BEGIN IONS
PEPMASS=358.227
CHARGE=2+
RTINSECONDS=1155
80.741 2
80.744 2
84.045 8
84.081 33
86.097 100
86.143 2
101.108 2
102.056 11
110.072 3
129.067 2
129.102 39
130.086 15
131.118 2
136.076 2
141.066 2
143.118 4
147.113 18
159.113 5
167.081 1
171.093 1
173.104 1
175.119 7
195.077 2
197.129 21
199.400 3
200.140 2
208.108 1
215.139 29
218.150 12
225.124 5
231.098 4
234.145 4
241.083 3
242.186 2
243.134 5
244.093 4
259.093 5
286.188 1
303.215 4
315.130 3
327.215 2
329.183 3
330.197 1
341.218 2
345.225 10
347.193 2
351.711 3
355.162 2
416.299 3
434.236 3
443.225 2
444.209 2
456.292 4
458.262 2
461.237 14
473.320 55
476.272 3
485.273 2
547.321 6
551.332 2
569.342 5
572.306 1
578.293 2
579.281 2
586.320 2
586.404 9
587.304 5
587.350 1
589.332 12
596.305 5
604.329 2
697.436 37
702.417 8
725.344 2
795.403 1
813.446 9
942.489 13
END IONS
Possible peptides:
1) KINAAAK 90%
Elemental formula: C31H58N10O9 | Calculated mass: 714.4388 Da | Cleavages seen: 4 of 6 | Measured neutral mass: 714.439 Da | Stretches of unproven order: N3-A5
Peak annotations:
84.081,immonium K-NH3
86.097,immonium L/I
101.108,a1
129.102,y1-H2O
130.086,y1-NH3
147.113,y1
200.140,y2-H2O
218.150,y2
242.186,b2
551.332,b6-H2O
569.342,b6
587.350,y6
Another precursor seems to contribute: LEELKNEAK (3+), giving b2 243.134, y3 347.193, y4 461.237, y5 589.332, y6 702.417

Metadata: Conditions of this sample: organism: Treponema phagedenis; material: cell pellet. The digest was prepared with trypsin. Instrument used: Q Exactive.